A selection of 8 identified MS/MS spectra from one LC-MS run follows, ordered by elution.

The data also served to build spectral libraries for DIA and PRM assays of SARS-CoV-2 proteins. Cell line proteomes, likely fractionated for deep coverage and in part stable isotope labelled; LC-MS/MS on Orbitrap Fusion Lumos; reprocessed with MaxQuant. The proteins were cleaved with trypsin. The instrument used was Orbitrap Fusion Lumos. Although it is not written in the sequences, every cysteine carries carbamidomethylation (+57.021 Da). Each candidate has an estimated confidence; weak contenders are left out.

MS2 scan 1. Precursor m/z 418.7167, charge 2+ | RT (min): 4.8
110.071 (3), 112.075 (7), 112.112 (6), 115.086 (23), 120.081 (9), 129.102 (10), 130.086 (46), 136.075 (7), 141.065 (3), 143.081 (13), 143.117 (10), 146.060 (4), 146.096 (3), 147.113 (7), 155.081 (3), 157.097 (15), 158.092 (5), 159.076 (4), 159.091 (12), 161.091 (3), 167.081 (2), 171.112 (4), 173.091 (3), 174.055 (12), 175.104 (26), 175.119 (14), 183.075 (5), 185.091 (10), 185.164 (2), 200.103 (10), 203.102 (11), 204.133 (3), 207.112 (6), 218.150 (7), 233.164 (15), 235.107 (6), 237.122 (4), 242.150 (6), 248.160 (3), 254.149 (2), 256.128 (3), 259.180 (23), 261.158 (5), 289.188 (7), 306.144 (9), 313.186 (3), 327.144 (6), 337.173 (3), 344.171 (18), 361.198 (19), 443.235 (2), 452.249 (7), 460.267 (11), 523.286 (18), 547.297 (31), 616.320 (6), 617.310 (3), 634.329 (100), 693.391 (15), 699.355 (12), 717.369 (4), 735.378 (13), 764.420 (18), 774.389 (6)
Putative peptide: TTSSVWR
Conf.: firm, 99%
Mass error: +0.0 ppm | Matched intensity: 42% | Bond coverage: 6 of 6
Peaks accounted for:
175.119	y1
361.198	y2
460.267	y3
547.297	y4
634.329	y5
735.378	y6
203.102	b2
158.092	y1-NH3
344.171	y2-NH3
443.235	y3-NH3
616.320	y5-H2O
617.310	y5-NH3
717.369	y6-H2O
185.091	b2-H2O
175.104	a2
159.091	imm. W

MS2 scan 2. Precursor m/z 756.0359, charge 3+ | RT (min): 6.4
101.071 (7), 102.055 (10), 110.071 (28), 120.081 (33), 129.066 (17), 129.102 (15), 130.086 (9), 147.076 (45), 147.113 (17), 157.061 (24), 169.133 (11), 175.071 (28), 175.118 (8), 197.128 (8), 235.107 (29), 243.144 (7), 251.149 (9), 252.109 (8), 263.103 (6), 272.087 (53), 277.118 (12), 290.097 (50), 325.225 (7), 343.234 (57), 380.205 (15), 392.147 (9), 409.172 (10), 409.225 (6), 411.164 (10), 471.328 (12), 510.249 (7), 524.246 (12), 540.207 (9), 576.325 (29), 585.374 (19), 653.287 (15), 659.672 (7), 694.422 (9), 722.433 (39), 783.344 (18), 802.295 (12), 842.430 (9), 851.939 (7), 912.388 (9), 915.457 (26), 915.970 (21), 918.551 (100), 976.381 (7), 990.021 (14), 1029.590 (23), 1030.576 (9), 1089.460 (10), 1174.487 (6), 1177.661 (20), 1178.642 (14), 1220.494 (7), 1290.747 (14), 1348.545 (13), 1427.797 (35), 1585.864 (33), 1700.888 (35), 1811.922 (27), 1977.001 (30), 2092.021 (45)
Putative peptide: SSDFEDSAHLMQPVHNKPVK
Conf.: firm, 99%
Mass error: +0.5 ppm | Matched intensity: 84% | Bond coverage: 15 of 19
Peaks accounted for:
147.113	y1
343.234	y3
471.328	y4
585.374	y5
722.433	y6
918.551	y8
1177.661	y10
1290.747	y11
1427.797	y12
1585.864	y14
1700.888	y15
915.457	y16²⁺
1977.001	y17
659.672	y17³⁺
2092.021	y18
175.071	b2
290.097	b3
976.381	b9
1089.460	b10
1220.494	b11
1348.545	b12
129.102	y1-H2O
130.086	y1-NH3
325.225	y3-H2O
1029.590	y9-NH3
842.430	y15-NH3²⁺
1811.922	y16-H2O
157.061	b2-H2O
272.087	b3-H2O
147.076	a2
169.133	internal PV-CO
197.128	internal PV
235.107	internal DF-CO
243.144	internal NK
251.149	internal HL
252.109	internal HN
263.103	internal DF
277.118	internal FE
380.205	internal HNK
392.147	internal DFE
411.164	internal DSAH
510.249	internal HLMQ
576.325	internal PVHNK
101.071	imm. Q
102.055	imm. E
110.071	imm. H
120.081	imm. F

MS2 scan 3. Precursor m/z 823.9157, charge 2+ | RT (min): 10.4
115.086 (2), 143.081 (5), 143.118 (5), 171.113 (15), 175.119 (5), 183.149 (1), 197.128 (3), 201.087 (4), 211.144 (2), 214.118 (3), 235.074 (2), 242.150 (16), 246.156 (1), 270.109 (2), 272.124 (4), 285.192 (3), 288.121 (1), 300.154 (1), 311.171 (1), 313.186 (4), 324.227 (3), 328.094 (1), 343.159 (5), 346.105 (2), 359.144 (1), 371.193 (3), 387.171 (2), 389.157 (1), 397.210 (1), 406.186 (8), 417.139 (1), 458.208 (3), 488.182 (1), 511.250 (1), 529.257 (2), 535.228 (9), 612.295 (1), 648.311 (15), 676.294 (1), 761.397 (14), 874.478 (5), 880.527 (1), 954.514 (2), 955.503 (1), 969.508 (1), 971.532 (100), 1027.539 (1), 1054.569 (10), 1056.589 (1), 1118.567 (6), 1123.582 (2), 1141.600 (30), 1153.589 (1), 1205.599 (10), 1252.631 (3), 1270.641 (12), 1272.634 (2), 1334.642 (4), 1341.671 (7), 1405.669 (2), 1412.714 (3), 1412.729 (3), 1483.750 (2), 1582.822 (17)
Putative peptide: VAAAESM(ox)PLLLECAR
Conf.: firm, 99%
Mass error: +0.1 ppm | Matched intensity: 85% | Bond coverage: 13 of 14
Peaks accounted for:
175.119	y1
246.156	y2
406.186	y3
535.228	y4
648.311	y5
761.397	y6
874.478	y7
971.532	y8
1118.567	y9
1205.599	y10
1334.642	y11
1405.669	y12
171.113	b2
242.150	b3
313.186	b4
529.257	b6
676.294	b7
389.157	y3-NH3
954.514	y8-NH3
1054.569	y9-CH4SO
1141.600	y10-CH4SO
1270.641	y11-CH4SO
1341.671	y12-CH4SO
1412.714	y13-CH4SO
1483.750	y14-CH4SO
511.250	b6-H2O
612.295	b7-CH4SO
143.118	a2
285.192	a4
115.086	internal AA-CO
143.081	internal AA
183.149	internal PL-CO
201.087	internal AE
211.144	internal PL
214.118	internal AAA
235.074	internal SM(ox)
270.109	internal AES-H2O
272.124	internal AAE
288.121	internal AES
324.227	internal PLL
343.159	internal AAAE

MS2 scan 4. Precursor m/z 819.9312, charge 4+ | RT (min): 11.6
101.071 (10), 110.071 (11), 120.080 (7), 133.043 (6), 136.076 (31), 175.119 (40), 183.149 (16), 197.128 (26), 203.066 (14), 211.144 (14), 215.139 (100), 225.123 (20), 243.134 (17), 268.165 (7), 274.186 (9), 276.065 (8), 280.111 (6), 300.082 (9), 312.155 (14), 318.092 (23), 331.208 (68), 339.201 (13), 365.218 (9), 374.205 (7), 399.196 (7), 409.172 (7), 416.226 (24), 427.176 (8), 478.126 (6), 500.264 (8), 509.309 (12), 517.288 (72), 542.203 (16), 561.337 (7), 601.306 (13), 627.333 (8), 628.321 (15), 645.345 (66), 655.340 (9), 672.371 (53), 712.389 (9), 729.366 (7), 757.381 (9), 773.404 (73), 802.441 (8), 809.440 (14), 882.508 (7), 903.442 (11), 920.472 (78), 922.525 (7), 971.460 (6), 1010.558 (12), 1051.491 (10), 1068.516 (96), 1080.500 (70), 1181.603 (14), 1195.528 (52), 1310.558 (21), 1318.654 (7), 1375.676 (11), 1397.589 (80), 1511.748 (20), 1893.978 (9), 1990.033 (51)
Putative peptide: YPLLGQPLQYNPPAVLHGHIPNQQGQPGSR
Conf.: good, 90%
Mass error: +0.1 ppm | Matched intensity: 31% | Bond coverage: 14 of 29
Peaks accounted for:
175.119	y1
416.226	y4
601.306	y6
729.366	y7
971.460	y9
1068.516	y10
1181.603	y11
1318.654	y12
1375.676	y13
1990.033	y19
374.205	b3
672.371	b6
882.508	b8
1010.558	b9
399.196	y4-NH3
1051.491	y10-NH3
655.340	b6-NH3
268.165	internal PAV
339.201	internal QPL
365.218	internal PPAV
509.309	internal PLLGQ
101.071	imm. Q
110.071	imm. H
136.076	imm. Y

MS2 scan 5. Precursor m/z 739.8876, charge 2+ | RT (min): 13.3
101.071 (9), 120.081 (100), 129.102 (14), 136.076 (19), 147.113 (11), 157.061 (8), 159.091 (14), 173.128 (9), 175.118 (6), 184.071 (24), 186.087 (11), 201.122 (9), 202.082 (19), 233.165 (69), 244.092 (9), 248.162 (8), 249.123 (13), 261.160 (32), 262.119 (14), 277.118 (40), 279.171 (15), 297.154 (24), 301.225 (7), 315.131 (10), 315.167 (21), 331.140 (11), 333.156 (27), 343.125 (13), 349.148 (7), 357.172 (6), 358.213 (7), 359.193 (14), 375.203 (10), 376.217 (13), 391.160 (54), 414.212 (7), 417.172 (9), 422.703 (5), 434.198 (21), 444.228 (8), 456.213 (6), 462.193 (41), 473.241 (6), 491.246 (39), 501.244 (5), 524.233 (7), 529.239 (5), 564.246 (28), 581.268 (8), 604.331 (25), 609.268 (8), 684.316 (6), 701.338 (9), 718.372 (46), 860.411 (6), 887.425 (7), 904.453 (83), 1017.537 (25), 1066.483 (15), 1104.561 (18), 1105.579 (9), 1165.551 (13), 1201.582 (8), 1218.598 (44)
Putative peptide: IFNSLWNLDQTK
Conf.: firm, 99%
Mass error: +2.8 ppm | Matched intensity: 60% | Bond coverage: 10 of 11
Peaks accounted for:
147.113	y1
248.162	y2
376.217	y3
491.246	y4
604.331	y5
718.372	y6
904.453	y7
1017.537	y8
1104.561	y9
261.160	b2
375.203	b3
129.102	y1-H2O
359.193	y3-NH3
473.241	y4-H2O
887.425	y7-NH3
1201.582	y10-NH3
444.228	b4-H2O
233.165	a2
173.128	internal SL-CO
184.071	internal NS-H2O
201.122	internal SL
202.082	internal NS
244.092	internal DQ
262.119	internal FN
297.154	internal NSL-H2O
315.167	internal NSL
331.140	internal FNS-H2O
349.148	internal FNS
414.212	internal LWN
501.244	internal NSLW
529.239	internal WNLD
101.071	imm. Q
120.081	imm. F
159.091	imm. W

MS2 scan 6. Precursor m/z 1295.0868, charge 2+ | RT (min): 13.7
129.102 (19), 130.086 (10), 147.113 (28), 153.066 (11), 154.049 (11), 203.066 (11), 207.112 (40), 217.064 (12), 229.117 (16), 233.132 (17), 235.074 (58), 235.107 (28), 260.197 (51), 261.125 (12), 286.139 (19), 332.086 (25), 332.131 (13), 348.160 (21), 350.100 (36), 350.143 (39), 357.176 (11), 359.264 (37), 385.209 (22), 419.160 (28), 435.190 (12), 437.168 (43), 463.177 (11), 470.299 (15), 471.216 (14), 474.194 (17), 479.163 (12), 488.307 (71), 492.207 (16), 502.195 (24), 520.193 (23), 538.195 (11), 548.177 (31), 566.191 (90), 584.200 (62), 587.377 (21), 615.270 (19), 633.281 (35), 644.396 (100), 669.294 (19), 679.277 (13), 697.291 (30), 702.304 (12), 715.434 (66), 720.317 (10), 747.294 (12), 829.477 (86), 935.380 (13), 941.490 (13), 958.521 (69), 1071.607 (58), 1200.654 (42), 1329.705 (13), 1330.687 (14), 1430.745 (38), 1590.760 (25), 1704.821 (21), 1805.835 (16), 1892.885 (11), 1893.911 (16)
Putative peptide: SFDSM(ox)ISTNCTEELENAGVEVLK
Conf.: firm, 99%
Mass error: -1.2 ppm | Matched intensity: 79% | Bond coverage: 20 of 22
Peaks accounted for:
147.113	y1
260.197	y2
359.264	y3
488.307	y4
587.377	y5
644.396	y6
715.434	y7
829.477	y8
958.521	y9
1071.607	y10
1200.654	y11
1329.705	y12
1430.745	y13
1590.760	y14
1704.821	y15
1805.835	y16
1892.885	y17
235.107	b2
437.168	b4
584.200	b5
697.291	b6
129.102	y1-H2O
130.086	y1-NH3
470.299	y4-H2O
941.490	y9-NH3
419.160	b4-H2O
566.191	b5-H2O
679.277	b6-H2O
720.317	b7-CH4SO
207.112	a2
669.294	a6
203.066	internal DS
217.064	internal SM(ox)-H2O
229.117	internal VE
233.132	internal M(ox)I-CO
235.074	internal SM(ox)
261.125	internal M(ox)I
286.139	internal GVE
348.160	internal SM(ox)I
350.100	internal DSM(ox)
357.176	internal LEN
385.209	internal GVEV
435.190	internal SM(ox)IS

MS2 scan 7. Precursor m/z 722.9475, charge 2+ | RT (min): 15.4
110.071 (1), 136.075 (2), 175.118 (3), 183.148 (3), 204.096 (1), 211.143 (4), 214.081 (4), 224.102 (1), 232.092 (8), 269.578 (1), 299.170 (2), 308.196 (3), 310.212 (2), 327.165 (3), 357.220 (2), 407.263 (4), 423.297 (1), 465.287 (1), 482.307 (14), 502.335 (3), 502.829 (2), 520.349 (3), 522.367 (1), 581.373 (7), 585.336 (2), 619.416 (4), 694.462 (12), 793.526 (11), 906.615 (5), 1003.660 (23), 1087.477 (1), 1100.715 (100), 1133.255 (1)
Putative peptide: SGSLPPLVIVPPLR
Conf.: firm, 99%
Mass error: -0.6 ppm | Matched intensity: 93% | Bond coverage: 9 of 13
Peaks accounted for:
175.118	y1
482.307	y4
581.373	y5
694.462	y6
793.526	y7
906.615	y8
1003.660	y9
502.335	y9²⁺
1100.715	y10
232.092	b3
214.081	b3-H2O
327.165	b4-H2O
204.096	a3
183.148	internal LP-CO
211.143	internal LP
308.196	internal LPP
310.212	internal PLV
407.263	internal PPLV
423.297	internal PLVI
520.349	internal PPLVI
522.367	internal PLVIV
619.416	internal PPLVIV

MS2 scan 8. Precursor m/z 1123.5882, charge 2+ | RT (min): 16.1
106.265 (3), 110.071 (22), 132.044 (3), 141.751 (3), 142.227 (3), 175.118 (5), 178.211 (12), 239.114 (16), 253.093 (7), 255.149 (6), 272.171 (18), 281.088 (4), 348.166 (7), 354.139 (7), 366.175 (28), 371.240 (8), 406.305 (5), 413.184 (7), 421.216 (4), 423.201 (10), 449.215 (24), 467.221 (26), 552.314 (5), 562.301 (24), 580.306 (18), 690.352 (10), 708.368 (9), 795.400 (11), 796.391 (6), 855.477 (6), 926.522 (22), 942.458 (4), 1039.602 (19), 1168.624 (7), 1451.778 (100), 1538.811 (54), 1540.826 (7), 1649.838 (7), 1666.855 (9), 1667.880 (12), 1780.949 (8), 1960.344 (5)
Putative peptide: LDHTLQSPWEIAAQWVVPR
Conf.: firm, 99%
Mass error: -1.1 ppm | Matched intensity: 83% | Bond coverage: 11 of 18
Peaks accounted for:
175.118	y1
272.171	y2
371.240	y3
855.477	y7
926.522	y8
1039.602	y9
1451.778	y12
1538.811	y13
1666.855	y14
366.175	b3
467.221	b4
580.306	b5
708.368	b6
795.400	b7
255.149	y2-NH3
1649.838	y14-NH3
348.166	b3-H2O
449.215	b4-H2O
562.301	b5-H2O
690.352	b6-H2O
552.314	a5
239.114	internal HT
253.093	internal DH
354.139	internal DHT
413.184	internal PWE
110.071	imm. H